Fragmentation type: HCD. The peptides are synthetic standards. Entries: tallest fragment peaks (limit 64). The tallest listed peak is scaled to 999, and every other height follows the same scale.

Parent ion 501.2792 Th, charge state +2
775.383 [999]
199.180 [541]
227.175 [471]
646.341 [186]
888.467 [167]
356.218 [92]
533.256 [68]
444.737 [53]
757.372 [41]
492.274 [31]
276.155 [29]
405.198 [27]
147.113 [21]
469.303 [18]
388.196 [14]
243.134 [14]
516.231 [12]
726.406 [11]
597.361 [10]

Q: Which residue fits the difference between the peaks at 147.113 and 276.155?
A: The gap is 129.042, which matches glutamate (E), residue mass 129.043.

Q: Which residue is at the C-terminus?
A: That is lysine (K).

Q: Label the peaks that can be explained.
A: 147.113 is y1, 276.155 is y2, 405.198 is y3, 533.256 is y4, 646.341 is y5, 775.383 is y6, 388.196 is y6(2+), 888.467 is y7, 444.737 is y7(2+), 227.175 is b2, 356.218 is b3, 469.303 is b4, 597.361 is b5, 726.406 is b6, 516.231 is y4-NH3, 757.372 is y6-H2O, 199.180 is a2, 492.274 is prec-H2O(2+), 243.134 is internal-LE

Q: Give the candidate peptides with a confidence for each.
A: LLELQEEK (99%)

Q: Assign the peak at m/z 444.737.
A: The ion observed at m/z 444.737 is y7(2+). It represents the last 7 residues (LELQEEK), charge 2+.